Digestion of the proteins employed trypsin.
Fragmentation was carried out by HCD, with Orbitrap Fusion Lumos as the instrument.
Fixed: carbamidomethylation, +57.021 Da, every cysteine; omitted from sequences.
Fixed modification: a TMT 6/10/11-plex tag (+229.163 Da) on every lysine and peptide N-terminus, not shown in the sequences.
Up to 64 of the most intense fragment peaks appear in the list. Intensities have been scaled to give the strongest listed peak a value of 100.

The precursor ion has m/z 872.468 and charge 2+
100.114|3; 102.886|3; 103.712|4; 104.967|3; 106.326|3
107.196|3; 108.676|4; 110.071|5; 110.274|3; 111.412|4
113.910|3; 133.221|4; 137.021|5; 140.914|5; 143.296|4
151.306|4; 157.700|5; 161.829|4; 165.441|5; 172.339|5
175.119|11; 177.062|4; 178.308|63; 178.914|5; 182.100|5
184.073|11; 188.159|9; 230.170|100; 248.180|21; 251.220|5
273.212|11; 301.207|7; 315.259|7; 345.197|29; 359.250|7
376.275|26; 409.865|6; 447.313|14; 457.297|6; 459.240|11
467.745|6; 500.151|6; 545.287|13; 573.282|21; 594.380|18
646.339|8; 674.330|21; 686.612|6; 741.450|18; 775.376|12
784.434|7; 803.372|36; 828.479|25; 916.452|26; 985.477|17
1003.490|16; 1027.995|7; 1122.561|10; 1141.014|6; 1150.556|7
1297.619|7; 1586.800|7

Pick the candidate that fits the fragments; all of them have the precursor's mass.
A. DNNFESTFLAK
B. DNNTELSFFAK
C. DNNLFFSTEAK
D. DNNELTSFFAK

B
In terms of matched b and y ions, the counts are 6 for A, 14 for B, 6 for C and 12 for D.

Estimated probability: 0.99
Fragment assignments: 230.170 = intact tag, 345.197 = b1, 359.250 = y1-NH3, 376.275 = y1, 447.313 = y2, 459.240 = b2, 545.287 = a3, 573.282 = b3, 594.380 = y3, 646.339 = a4, 674.330 = b4, 741.450 = y4, 775.376 = a5, 803.372 = b5, 828.479 = y5, 916.452 = b6, 985.477 = b7-H2O, 1003.490 = b7, 1122.561 = a8, 1150.556 = b8, 1297.619 = b9